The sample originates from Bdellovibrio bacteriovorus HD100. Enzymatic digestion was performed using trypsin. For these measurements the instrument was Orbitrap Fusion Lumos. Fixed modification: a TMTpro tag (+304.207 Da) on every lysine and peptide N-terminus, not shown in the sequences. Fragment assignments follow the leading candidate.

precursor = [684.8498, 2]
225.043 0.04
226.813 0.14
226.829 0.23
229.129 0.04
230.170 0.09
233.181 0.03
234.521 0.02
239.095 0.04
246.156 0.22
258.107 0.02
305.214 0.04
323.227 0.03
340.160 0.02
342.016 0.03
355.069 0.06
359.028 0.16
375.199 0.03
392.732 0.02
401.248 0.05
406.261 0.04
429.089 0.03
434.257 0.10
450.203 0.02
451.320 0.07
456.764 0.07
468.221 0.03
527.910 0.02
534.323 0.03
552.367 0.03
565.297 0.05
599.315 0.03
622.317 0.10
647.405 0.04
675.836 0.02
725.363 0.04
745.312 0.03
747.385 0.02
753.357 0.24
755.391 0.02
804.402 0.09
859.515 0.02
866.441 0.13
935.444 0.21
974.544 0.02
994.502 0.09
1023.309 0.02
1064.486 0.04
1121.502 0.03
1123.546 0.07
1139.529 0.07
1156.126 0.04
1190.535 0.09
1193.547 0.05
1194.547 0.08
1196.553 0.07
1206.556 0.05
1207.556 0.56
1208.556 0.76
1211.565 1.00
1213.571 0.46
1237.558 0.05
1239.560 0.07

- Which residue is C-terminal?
  Arginine (R)

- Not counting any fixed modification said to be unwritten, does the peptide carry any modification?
  No, none.

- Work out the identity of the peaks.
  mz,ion
246.156,y2
375.199,y3
747.385,y6
804.402,y7
935.444,y8
468.221,y8(2+)
434.257,b1
565.297,b2
622.317,b3
753.357,b4
866.441,b5
994.502,b6
1123.546,b7
229.129,y2-NH3
599.315,y5-NH3
406.261,a1
725.363,a4
305.214,whole tag

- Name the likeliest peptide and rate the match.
  EMGMLQEAR
Posterior probability: 0.99

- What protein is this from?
  Uncharacterized protein (Bd2490, Q6MKB5), residues 34 to 42.